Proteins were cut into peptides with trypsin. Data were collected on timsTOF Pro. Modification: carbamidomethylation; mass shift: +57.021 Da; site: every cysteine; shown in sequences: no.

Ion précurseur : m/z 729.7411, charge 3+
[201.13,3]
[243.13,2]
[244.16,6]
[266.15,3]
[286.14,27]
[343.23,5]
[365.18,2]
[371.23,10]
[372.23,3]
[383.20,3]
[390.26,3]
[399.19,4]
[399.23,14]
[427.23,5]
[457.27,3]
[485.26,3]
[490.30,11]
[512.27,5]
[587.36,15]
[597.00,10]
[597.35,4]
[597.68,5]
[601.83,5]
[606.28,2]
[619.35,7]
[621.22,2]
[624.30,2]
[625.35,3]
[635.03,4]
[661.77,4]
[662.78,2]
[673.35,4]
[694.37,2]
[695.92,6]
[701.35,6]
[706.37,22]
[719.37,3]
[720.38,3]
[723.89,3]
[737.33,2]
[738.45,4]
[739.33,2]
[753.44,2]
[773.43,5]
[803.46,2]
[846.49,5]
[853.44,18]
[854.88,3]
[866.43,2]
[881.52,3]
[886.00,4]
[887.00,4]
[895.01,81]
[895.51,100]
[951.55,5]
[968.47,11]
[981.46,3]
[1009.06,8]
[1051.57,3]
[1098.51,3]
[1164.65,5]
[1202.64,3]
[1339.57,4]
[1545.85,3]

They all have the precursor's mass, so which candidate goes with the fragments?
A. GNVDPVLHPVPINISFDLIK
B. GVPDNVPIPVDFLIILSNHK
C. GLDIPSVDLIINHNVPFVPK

C, which is GLDIPSVDLIINHNVPFVPK.

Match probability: 0.99
Ions assigned: 244.16 is y2, 343.23 is y3, 490.30 is y4, 587.36 is y5, 1051.57 is y9, 1164.65 is y10, 695.92 is y12²⁺, 753.44 is y13²⁺, 846.49 is y15²⁺, 895.01 is y16²⁺, 951.55 is y17²⁺, 1009.06 is y18²⁺, 286.14 is b3, 399.23 is b4, 694.37 is b13²⁺, 886.00 is y16-H2O²⁺, 399.19 is internal PSVD, 512.27 is internal PSVDL, 625.35 is internal PSVDLI, 895.51 is y16²⁺+i